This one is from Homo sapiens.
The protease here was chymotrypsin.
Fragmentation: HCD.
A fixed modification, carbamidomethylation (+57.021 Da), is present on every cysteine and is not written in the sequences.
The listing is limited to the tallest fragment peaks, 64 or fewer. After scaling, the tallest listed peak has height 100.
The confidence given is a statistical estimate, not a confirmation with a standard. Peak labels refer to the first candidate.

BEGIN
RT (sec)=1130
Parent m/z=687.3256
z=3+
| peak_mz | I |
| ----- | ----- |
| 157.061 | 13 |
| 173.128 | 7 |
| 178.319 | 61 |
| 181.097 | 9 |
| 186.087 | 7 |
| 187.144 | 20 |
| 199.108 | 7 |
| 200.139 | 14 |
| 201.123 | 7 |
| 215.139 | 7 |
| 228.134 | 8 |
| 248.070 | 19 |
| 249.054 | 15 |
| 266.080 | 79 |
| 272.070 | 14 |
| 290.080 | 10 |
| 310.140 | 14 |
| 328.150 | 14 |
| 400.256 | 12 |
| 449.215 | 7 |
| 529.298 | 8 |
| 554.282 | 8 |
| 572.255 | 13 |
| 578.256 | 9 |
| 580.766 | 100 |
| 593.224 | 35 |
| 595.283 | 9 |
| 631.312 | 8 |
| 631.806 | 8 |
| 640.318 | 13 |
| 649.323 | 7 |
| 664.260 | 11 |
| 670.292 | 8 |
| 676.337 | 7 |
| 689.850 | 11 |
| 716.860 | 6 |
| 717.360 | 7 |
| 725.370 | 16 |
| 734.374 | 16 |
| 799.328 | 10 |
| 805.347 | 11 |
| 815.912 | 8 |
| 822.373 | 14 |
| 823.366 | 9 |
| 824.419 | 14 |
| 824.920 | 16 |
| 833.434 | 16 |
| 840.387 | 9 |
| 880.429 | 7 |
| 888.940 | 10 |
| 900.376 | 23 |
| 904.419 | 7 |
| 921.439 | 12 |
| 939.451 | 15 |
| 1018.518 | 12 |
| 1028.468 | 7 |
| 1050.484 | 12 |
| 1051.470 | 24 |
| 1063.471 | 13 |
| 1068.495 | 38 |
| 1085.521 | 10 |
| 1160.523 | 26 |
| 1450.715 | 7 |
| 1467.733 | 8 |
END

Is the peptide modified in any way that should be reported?
No, nothing to report.

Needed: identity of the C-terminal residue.
Serine [S].

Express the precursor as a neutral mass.
The value is 2058.955 Da, the product of (m/z − 1.00728) and 3.

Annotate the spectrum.
266.080 -> y2, 593.224 -> y5, 664.260 -> y6, 228.134 -> b2, 595.283 -> b5, 840.387 -> b8, 939.451 -> b9, 1068.495 -> b10, 649.323 -> b12 2+, 1467.733 -> b14, 734.374 -> b14 2+, 248.070 -> y2-H2O, 449.215 -> b4-NH3, 578.256 -> b5-NH3, 822.373 -> b8-H2O, 921.439 -> b9-H2O, 1050.484 -> b10-H2O, 1051.470 -> b10-NH3, 640.318 -> b12-H2O 2+, 689.850 -> b13-H2O 2+, 1450.715 -> b14-NH3, 725.370 -> b14-H2O 2+, 824.419 -> b16-H2O 2+, 824.920 -> b16-NH3 2+, 888.940 -> b17-H2O 2+, 200.139 -> a2, 173.128 -> int(VT-CO), 181.097 -> int(PT-H2O), 199.108 -> int(PT), 201.123 -> int(VT), 272.070 -> int(EC-H2O), 290.080 -> int(EC), 310.140 -> int(PTE-H2O), 328.150 -> int(PTE), 400.256 -> int(KTVA)

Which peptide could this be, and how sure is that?
QVTHEGSTVEKTVAPTECS [99%]

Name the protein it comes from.
Immunoglobulin lambda-1 light chain (P0DOX8), residues 198 to 216 (other genes whose proteins hold it: 4).

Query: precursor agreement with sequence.
Calculated m/z: 687.3249; error: +1.1 ppm.